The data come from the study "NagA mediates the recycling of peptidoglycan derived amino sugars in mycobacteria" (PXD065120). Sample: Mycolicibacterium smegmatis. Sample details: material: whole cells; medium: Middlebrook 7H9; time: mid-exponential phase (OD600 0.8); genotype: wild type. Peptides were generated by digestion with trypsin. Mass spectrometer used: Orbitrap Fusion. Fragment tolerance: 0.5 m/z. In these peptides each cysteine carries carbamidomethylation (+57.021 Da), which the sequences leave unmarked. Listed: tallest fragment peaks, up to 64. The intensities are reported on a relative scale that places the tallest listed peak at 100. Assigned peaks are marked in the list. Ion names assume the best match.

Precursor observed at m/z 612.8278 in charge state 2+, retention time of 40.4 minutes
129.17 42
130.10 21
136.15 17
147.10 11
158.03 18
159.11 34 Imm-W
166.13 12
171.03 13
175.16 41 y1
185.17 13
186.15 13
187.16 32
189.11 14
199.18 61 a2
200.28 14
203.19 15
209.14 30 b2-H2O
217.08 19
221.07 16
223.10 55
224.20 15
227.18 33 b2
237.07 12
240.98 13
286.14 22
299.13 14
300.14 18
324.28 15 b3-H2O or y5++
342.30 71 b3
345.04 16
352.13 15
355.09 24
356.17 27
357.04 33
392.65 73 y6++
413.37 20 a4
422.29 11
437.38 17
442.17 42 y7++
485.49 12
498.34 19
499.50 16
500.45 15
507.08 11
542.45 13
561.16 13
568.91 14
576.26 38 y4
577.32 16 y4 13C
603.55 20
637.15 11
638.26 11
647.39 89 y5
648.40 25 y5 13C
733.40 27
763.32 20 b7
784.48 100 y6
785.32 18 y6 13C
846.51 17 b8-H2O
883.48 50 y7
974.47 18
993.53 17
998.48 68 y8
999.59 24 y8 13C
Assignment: LLDVHANTWR (0.99)
Chemical formula: C55H85N17O15; Mass error: -0.0 ppm; Explained intensity: 53%; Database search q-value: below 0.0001; Source protein: Protein translocase subunit SecA 2 (secA2, A0QYG9); Protein positions: 608-617; Organism: Mycolicibacterium smegmatis; Residues whose order the peaks leave open: T8-W9